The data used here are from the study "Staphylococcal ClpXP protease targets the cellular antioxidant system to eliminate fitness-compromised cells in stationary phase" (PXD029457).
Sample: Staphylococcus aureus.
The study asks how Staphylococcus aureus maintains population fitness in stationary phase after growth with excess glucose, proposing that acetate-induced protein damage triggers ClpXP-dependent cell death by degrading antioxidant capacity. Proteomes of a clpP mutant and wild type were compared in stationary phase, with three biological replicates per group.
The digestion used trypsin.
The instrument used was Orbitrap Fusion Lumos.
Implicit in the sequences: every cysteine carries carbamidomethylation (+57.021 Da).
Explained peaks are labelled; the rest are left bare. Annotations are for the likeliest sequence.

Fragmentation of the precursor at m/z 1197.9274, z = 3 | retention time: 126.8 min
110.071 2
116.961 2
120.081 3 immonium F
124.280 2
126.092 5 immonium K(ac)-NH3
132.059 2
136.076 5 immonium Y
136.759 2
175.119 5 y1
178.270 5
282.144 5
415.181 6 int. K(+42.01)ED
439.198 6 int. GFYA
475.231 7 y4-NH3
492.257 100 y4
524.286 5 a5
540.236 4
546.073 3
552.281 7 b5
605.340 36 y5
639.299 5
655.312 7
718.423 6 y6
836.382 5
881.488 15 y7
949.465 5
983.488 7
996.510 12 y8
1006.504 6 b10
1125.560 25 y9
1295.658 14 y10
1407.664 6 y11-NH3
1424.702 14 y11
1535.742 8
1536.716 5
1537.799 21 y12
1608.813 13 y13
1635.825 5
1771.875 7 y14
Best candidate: LGFYAPTAGQEASQLASQYALEK(+42.01)EDYILPGYR
Confidence in the match: 40%
Precursor neutral mass: 3590.760 Da